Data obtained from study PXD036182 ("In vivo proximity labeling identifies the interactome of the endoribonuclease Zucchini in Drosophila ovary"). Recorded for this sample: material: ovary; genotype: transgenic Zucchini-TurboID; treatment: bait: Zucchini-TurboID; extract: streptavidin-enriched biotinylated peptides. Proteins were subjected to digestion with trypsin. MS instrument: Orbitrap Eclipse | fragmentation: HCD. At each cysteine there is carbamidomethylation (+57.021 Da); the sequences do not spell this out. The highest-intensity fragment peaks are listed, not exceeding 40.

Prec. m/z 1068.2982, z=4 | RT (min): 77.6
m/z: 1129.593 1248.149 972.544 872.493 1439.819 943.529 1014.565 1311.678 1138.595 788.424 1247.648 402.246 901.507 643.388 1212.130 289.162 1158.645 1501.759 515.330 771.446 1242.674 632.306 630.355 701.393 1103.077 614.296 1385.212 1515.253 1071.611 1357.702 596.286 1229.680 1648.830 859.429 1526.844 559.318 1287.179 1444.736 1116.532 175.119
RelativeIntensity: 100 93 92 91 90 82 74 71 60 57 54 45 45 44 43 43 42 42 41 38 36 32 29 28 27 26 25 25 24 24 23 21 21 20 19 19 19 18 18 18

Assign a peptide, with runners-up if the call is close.
AMKQVAGSMKLELAQYREVAAFAQFGSDLDAATQQLLNR
ID confidence: 99%

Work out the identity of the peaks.
175.119 is y1, 289.162 is y2, 402.246 is y3, 515.330 is y4, 643.388 is y5, 771.446 is y6, 872.493 is y7, 943.529 is y8, 1014.565 is y9, 1103.077 is b20²⁺, 1129.593 is y10, 1138.595 is b21²⁺, 1212.130 is b22²⁺, 1242.674 is y11, 1247.648 is b23²⁺, 1248.149 is b23²⁺ 13C, 1311.678 is b24²⁺, 1357.702 is y12, 1385.212 is b25²⁺, 1444.736 is y13, 1501.759 is y14, 1648.830 is y15

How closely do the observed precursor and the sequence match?
-0.9 ppm, based on a calculated m/z of 1068.2991.

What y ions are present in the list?
y1, y2, y3, y4, y5, y6, y7, y8, y9, y10, y11, y12, y13, y14 and y15.

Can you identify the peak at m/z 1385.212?
m/z: 1385.212 | Ion: b25²⁺ | Description: the first 25 residues (AMKQVAGSMKLELAQYREVAAFAQF), charge 2+

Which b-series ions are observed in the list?
b20, b21, b22, b23, b24 and b25.